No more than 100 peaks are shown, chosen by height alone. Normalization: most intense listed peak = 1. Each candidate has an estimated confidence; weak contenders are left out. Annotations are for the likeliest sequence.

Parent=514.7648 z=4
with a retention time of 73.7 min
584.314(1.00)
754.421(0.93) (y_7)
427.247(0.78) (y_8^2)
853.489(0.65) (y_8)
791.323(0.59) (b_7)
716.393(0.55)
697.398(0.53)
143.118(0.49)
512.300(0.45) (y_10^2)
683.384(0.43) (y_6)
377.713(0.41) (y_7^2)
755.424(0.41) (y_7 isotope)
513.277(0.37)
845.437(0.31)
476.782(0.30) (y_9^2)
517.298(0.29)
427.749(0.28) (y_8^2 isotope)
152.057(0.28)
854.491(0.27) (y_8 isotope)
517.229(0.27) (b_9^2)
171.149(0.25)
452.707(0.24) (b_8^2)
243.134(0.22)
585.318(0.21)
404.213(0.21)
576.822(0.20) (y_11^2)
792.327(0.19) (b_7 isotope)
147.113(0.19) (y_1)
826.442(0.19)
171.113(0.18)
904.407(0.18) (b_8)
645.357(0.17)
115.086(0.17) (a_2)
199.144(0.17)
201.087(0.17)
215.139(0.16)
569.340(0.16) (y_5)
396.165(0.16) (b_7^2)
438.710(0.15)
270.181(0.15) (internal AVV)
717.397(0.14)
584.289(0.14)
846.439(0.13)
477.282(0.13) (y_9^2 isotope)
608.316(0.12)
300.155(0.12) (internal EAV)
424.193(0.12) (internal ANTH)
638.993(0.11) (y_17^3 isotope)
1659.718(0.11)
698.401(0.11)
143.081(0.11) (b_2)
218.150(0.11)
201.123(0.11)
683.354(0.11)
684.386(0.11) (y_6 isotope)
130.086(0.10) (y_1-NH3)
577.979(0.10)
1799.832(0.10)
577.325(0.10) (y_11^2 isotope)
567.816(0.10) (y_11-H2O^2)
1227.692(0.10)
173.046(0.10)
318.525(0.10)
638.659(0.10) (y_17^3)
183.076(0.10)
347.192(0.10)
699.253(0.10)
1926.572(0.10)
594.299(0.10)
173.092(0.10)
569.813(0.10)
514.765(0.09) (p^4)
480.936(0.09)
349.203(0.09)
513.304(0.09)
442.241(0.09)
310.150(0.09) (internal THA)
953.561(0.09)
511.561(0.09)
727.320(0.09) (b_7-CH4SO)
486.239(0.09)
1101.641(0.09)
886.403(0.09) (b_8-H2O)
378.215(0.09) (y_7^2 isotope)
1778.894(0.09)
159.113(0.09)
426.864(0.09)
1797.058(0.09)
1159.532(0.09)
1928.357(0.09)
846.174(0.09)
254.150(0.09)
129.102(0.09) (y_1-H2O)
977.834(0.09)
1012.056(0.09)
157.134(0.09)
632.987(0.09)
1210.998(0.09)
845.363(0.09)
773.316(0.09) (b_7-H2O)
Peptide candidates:
#1 AAM[+15.9949]KEEDLEAVVANTHALK	98%
PTMs: oxidation on M3 | Molecular formula: C87H146N24O31S | Calculated mass: 2055.0307 Da | Mass error: -0.3 ppm | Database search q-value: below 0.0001 | Source protein: Peptidase M16C associated domain-containing protein (CHLRE_01g020918v5, A0A2K3E651) | Location: 585-603 | Taxon: Chlamydomonas reinhardtii | Precursor neutral mass: 2055.030 Da | Residues whose order the peaks leave open: M3-D7, T15-L18
Likely also present: RADVAALEAQLGEAK [z=3] - y_2 218.150, y_3 347.192, y_4 404.213, b_4 442.241, b_5 513.277, y_5 517.298, b_6 584.314, y_6 645.357, b_7 697.398, y_7 716.393, b_8 826.442, y_8 845.437

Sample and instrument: The sample was sourced from Chlamydomonas reinhardtii. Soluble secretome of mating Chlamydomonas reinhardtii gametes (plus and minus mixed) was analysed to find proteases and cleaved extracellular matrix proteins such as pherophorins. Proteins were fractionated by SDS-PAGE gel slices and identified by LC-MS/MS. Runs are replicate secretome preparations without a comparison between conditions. Soluble mating secretome separated by SDS-PAGE, gel slices in-gel digested with trypsin; nanoUPLC C18 reversed-phase, 3-35% acetonitrile gradient, Orbitrap Fusion DDA; Mascot search. Protein digestion was performed with trypsin. The instrument used was Orbitrap Fusion.